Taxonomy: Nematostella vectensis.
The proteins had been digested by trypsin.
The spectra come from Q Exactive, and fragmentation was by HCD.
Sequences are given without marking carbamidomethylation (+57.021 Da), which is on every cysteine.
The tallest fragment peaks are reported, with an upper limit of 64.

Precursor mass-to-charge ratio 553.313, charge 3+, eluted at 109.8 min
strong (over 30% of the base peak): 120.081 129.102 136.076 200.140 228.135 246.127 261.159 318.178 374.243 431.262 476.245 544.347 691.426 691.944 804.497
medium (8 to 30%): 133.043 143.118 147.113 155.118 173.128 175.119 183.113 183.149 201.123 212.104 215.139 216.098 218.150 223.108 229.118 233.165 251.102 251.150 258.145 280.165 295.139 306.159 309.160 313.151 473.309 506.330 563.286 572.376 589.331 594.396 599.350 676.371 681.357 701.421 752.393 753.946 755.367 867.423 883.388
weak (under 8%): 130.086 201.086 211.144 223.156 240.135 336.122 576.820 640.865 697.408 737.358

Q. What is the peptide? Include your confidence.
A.
1. NLTNPNTVIFLIGNK (99%)

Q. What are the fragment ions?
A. {"F immonium": 120.08, "y_1-H2O+": 129.10, "y_1-NH3+": 130.09, "y_1+": 147.11, "a_2+": 200.14, "b_2+": 228.14, "y_2+": 261.16, "int. TNP-H2O": 295.14, "int. TNP": 313.15, "y_3+": 318.18, "int. IFL": 374.24, "y_4+": 431.26, "y_5+": 544.35, "y_11-H2O++": 599.35, "b_7-H2O+": 737.36, "b_7+": 755.37, "y_7+": 804.50}

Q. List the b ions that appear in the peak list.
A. b2 and b7.